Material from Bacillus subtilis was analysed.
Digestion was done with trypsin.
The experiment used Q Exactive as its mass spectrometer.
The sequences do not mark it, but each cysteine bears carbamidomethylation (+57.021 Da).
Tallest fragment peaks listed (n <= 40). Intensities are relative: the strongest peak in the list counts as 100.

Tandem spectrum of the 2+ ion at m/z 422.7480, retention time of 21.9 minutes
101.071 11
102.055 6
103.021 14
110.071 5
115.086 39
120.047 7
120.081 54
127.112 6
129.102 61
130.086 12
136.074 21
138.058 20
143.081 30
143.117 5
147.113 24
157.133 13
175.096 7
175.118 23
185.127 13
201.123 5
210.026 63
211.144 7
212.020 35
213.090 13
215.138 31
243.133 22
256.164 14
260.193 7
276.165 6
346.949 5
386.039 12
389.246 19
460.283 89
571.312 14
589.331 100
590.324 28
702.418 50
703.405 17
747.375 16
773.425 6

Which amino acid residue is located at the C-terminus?
Arginine, i.e. R.

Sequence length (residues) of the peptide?
Residues: 8.

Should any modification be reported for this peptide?
No modification to report.

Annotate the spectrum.
589.331 is y5, 460.283 is y4, 702.418 is y6, 115.086 is a2, 215.138 is LT internal, 143.081 is b2, 175.118 is y1, 243.133 is LE internal, 389.246 is y3, 571.312 is y5-H2O, 256.164 is b3, 157.133 is AL-CO internal, 185.127 is AL internal, 276.165 is y2, 102.055 is immonium E

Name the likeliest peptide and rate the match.
AALEALTR
Assignment confidence: secure
Alternative assignments: nothing close

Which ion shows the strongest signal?
mz=589.331; ion=y5; description=the last 5 residues (EALTR), charge 1+